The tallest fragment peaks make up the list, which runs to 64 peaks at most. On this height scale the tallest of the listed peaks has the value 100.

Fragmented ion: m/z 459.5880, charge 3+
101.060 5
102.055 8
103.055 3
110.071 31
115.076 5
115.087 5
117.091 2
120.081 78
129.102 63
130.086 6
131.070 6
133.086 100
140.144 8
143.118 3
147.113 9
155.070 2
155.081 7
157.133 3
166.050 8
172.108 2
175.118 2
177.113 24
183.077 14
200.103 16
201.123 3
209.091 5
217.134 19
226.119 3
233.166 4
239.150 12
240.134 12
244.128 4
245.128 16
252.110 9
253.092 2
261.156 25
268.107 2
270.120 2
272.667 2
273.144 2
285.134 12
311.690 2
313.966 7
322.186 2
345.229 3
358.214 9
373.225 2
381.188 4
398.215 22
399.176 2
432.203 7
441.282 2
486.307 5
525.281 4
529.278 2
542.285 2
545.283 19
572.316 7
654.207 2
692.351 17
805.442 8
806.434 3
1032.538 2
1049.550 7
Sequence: AQKPFLFFHNK
Chance of being right: 0.99
Calculated mass: 1375.7401 Da
Precursor mass error: +1.5 ppm
Intensity explained: 62%
Bond coverage: 8 of 10
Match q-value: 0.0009
Protein: Isoform 2 of Interleukin-36 beta (IL36B, Q9NZH7-2)
Species: Homo sapiens
Residues the ladder does not order: A1-Q2, P4-F5
Peak identities: imm F = 120.081; y1-18 = 129.102; imm H = 110.071; y2 = 261.156; y3 = 398.215; y4 = 545.283; internal PF-28 = 217.134; y5 = 692.351; b2 = 200.103; internal PF = 245.128; b2-17 = 183.077; internal FH = 285.134; internal HN = 252.110; y1 = 147.113; internal PFL = 358.214; y6 = 805.442; internal FFH = 432.203; b5 = 572.316; y8 = 1049.550; y1-17 = 130.086; internal KPFL = 486.307; y3-17 = 381.188; y8^2 = 525.281; y2-17 = 244.128; internal FHN = 399.176; internal KPF = 373.225; y8-17 = 1032.538; a2 = 172.108; y4^2 = 273.144

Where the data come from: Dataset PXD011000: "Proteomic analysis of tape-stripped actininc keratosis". The sample was prepared from Homo sapiens. The sample: material: skin stratum corneum (tape strip); clinical group: normal skin. The digesting enzyme was trypsin. The instrument was Q Exactive, and the fragmentation method was HCD.